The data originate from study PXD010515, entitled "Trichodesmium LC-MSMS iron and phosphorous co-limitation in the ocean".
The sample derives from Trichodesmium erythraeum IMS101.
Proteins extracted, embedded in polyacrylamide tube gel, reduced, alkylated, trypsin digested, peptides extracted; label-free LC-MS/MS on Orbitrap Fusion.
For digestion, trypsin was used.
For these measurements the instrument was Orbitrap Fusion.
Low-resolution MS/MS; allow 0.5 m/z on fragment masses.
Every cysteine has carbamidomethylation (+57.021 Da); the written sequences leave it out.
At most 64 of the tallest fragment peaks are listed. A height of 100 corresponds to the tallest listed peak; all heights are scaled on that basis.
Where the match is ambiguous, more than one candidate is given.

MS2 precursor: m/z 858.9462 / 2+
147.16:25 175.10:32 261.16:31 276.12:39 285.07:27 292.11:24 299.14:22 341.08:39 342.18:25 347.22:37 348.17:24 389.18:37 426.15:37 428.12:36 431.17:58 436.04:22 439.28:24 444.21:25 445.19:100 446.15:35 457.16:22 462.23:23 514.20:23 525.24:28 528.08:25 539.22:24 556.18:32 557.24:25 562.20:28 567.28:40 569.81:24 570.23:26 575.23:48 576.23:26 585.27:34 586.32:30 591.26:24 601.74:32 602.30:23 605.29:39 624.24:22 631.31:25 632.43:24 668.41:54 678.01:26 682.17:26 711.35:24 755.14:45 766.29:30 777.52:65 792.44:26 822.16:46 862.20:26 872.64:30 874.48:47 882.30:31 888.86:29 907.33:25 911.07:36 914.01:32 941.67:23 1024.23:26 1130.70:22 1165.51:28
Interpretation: IFQYYQGEILDVTK
Est. probability: 0.99
Chemical formula: C81H121N17O24
Theoretical neutral mass: 1715.8770 Da
Matched intensity: 15%
Cleavages seen: 8 of 13
Protein match: WD-40 repeat (Tery_3932, Q10XR1)
Location: 442-455
Protein's organism: Trichodesmium erythraeum
What each peak is: 147.16 -> y_1; 261.16 -> b_2; 347.22 -> y_3; 389.18 -> b_3; 444.21 -> y_4-18; 462.23 -> y_4; 575.23 -> y_5; 874.48 -> y_8; 1165.51 -> y_10